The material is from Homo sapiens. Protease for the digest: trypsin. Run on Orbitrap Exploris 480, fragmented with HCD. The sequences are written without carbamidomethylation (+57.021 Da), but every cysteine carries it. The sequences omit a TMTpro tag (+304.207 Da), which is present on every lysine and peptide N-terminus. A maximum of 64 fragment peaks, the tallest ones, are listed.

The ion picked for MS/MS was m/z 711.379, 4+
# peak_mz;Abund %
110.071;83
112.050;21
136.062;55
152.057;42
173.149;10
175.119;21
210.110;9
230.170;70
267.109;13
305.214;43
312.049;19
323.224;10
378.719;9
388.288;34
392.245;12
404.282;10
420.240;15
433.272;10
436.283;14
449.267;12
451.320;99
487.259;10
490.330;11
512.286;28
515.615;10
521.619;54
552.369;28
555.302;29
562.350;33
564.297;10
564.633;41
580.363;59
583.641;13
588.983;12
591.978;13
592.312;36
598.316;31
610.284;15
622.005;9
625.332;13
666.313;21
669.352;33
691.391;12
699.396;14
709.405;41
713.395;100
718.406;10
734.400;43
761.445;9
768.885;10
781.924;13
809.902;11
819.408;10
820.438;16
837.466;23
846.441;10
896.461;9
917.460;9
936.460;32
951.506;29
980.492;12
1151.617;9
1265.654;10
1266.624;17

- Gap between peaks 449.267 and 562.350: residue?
  The two peaks differ by 113.083; this matches leucine or isoleucine (L/I), residue mass 113.084.

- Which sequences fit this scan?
  GSLGDSDGKHETVNQEEK [0.99]

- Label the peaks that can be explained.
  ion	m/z
y1	451.320
y2	580.363
y3	709.405
y4	837.466
y5	951.506
y7	1151.617
b2	449.267
b3	562.350
b5	734.400
b7	936.460
b9++	713.395
b10++	781.924
b10+++	521.619
b11++	846.441
b11+++	564.633
b12+++	598.316
b14+++	669.352
y3-H2O	691.391
y4-NH3	820.438
internal-HE	267.109
internal-GK	490.330
imm(H)	110.071
cleaved tag	305.214

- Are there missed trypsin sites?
  Cleavage did not occur after K9; the total is 1.